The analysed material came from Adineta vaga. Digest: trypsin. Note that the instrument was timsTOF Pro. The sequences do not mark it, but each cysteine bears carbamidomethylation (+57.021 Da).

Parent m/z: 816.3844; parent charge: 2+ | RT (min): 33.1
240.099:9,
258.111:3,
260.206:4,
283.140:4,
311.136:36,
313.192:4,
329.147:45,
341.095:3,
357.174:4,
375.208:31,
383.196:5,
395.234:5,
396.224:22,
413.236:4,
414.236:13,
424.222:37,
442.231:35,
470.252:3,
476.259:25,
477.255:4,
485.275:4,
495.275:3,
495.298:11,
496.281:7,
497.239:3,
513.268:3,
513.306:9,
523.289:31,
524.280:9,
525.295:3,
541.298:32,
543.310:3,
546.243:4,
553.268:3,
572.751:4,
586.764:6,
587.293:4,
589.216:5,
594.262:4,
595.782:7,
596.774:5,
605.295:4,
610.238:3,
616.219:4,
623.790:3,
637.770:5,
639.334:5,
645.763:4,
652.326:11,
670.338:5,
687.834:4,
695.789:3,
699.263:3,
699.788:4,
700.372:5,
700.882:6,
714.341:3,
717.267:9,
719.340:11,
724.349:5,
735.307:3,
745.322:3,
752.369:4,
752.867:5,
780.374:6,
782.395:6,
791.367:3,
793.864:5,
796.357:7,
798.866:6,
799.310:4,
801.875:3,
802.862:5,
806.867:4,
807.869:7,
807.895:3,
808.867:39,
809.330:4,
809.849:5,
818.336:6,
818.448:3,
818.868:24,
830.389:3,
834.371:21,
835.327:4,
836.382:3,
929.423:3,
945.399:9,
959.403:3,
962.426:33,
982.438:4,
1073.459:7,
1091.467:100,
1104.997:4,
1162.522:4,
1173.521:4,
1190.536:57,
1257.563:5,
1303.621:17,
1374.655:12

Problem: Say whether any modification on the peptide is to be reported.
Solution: No.

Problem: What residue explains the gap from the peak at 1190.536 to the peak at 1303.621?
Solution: Observed difference: 113.085. Matching residue: leucine or isoleucine (L/I). Residue mass: 113.084.

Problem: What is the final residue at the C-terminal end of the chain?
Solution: It is lysine (K).

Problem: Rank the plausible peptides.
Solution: {"EQALVEQENDTPMK": "99%"}

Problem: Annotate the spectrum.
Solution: y3 = 375.208; y4 = 476.259; y7 = 834.371; y8 = 962.426; y9 = 1091.467; y9^2+ = 546.243; y10 = 1190.536; y10^2+ = 595.782; y11 = 1303.621; y11^2+ = 652.326; y12 = 1374.655; y12^2+ = 687.834; b2 = 258.111; b3 = 329.147; b4 = 442.231; b5 = 541.298; b6 = 670.338; b11 = 1257.563; y8-17 = 945.399; y9-18 = 1073.459; y10-17 = 1173.521; y10-18^2+ = 586.764; b2-18 = 240.099; b3-18 = 311.136; b4-18 = 424.222; b5-18 = 523.289; b5-17 = 524.280; a4 = 414.236; a5 = 513.306; precursor-17^2+ = 807.869

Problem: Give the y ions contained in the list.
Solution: y3, y4, y7, y8, y9, y10, y11 and y12.

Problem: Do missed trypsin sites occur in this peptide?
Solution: None.

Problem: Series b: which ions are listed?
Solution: b2, b3, b4, b5, b6 and b11.